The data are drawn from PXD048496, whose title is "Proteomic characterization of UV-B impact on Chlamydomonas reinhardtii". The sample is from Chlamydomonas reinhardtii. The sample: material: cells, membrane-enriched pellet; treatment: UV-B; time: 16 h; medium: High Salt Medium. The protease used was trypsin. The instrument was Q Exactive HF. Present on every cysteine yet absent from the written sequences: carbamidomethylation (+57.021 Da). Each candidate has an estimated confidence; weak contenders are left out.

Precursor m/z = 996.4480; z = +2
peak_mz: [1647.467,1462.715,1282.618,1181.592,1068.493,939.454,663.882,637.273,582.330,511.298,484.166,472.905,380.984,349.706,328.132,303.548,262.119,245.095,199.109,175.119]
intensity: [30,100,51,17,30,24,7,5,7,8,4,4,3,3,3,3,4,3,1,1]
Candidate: NFGM(+15.99)PM(+15.99)TIEPVYFEER
Confidence: 90%
Lower-ranked matches: none found
PTMs: oxidation on M4 and oxidation on M6 | Molecular formula: C89H130N20O28S2 | Calculated monoisotopic mass: 1990.8805 Da | Error: +0.5 ppm | Cleavages seen: 6 of 15 | Protein's organism: Chlamydomonas reinhardtii | Measured neutral mass: 1990.881 Da
Marked peaks: 175.119 [y1], 939.454 [y7], 1068.493 [y8], 1181.592 [y9], 1282.618 [y10], 262.119 [b2], 1462.715 [y12-CH4SO], 245.095 [b2-NH3]